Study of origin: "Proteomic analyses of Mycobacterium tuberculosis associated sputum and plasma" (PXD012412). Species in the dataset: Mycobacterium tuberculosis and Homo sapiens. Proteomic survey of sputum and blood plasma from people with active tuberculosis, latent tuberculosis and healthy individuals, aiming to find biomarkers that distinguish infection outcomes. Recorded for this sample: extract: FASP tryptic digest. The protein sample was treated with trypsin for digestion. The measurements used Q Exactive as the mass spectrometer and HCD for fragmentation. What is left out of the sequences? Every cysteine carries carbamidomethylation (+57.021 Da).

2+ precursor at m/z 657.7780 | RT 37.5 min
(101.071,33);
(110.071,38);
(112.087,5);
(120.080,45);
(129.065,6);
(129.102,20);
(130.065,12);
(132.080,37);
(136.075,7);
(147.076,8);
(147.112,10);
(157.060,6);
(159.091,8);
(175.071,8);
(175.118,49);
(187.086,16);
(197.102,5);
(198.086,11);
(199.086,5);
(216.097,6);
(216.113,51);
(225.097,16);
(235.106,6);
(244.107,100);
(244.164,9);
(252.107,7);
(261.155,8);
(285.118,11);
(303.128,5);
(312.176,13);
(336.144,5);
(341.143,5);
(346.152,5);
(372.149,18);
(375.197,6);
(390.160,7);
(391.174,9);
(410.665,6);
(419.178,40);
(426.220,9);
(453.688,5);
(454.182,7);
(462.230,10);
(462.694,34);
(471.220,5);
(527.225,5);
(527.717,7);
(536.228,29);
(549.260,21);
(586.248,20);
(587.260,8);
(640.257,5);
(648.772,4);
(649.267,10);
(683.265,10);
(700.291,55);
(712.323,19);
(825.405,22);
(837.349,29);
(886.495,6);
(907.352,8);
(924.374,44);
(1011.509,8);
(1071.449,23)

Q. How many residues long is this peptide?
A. The peptide is 10 residues long.

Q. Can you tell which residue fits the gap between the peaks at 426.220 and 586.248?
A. The match is cysteine (C) with carbamidomethylation: gap 160.028, residue mass 160.031.

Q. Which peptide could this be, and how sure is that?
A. GWFSHNCNHR
Confidence: 99%
Not ruled out: none

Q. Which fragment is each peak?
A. {"y_1": 175.118, "y_2": 312.176, "y_3": 426.220, "y_4": 586.248, "y_5": 700.291, "y_6": 837.349, "y_6(2+)": 419.178, "y_7": 924.374, "y_7(2+)": 462.694, "y_8": 1071.449, "y_8(2+)": 536.228, "b_2": 244.107, "b_3": 391.174, "y_5-NH3": 683.265, "y_6-NH3(2+)": 410.665, "y_7-NH3": 907.352, "y_7-H2O(2+)": 453.688, "y_7-NH3(2+)": 454.182, "y_8-H2O(2+)": 527.225, "y_8-NH3(2+)": 527.717, "a_2": 216.113, "precursor-H2O(2+)": 648.772, "precursor-NH3(2+)": 649.267, "internal-SH-CO": 197.102, "internal-SH": 225.097, "internal-FS": 235.106, "internal-HN": 252.107, "imm H": 110.071, "imm R-NH3": 112.087, "imm F": 120.080, "imm W": 159.091}
Probably co-isolated: SSQSVLYSSNNK, charge 2, m/z 657.32; its peaks: y_1 147.112, b_2 175.071, y_2 261.155, b_3 303.128, y_3 375.197, b_4 390.160, y_4 462.230, y_5 549.260, y_6 712.323, y_7 825.405, y_9 1011.509